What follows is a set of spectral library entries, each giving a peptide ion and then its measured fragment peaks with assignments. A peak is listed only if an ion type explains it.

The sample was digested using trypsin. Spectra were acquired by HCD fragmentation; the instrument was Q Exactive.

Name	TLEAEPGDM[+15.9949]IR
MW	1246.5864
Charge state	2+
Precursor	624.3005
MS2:
> 155.081 5.11 "internal PG"
> 173.092 5.36 "internal EA-28"
> 175.118 16.58 "y1"
> 183.076 6.32 "internal EA-18"
> 187.143 100.00 "a2"
> 201.086 8.06 "internal EA"
> 215.138 45.97 "b2"
> 243.133 8.11 "internal LE"
> 284.123 6.45 "internal EPG"
> 314.170 2.44 "internal LEA"
> 330.129 2.55 "internal EAE"
> 344.181 15.69 "b3"
> 352.672 4.43 "y6^2"
> 371.239 9.33 "y3-64"
> 397.207 2.80 "b4-18"
> 415.221 8.42 "b4"
> 435.235 6.64 "y3"
> 526.250 2.36 "b5-18"
> 607.287 6.13 "y5"
> 640.338 55.86 "y6-64"
> 687.313 2.28 "y6-17"
> 704.335 69.43 "y6"
> 769.380 8.90 "y7-64"
> 833.380 8.72 "y7"
> 840.415 19.02 "y8-64"
> 904.416 19.13 "y8"
> 969.458 21.97 "y9-64"
> 1033.458 14.10 "y9"
$$$$
Posterior probability: 99%